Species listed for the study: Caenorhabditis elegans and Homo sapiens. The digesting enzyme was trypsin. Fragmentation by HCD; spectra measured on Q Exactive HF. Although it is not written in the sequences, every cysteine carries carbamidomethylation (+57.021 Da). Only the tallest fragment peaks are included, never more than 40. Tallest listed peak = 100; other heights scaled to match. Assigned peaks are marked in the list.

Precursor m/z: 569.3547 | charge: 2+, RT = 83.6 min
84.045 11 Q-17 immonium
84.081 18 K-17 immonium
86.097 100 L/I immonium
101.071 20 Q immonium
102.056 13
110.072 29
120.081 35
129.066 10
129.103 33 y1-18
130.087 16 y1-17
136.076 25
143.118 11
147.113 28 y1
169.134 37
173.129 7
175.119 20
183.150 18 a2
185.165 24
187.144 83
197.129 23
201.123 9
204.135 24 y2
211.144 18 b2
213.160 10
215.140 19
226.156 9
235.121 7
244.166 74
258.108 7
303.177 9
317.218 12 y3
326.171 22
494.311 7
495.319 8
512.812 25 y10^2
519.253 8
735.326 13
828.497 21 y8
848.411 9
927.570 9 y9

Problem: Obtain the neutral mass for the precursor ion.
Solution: (m/z − 1.00728) × 2 = 1136.695 Da.

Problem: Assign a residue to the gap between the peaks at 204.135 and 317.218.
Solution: Peak-to-peak difference 113.083; matches leucine or isoleucine (L/I), residue mass 113.084.

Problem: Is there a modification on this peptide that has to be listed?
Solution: No modifications to list.

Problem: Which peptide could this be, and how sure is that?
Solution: IPVAQNVVIGK
Probability correct: 0.99
Other contenders: none

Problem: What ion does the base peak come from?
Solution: Ion: L/I immonium. m/z: 86.097. Corresponds to the immonium ion of leucine or isoleucine.

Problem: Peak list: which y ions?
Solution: y1, y2, y3, y8, y9 and y10.

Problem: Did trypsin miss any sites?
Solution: No missed cleavages.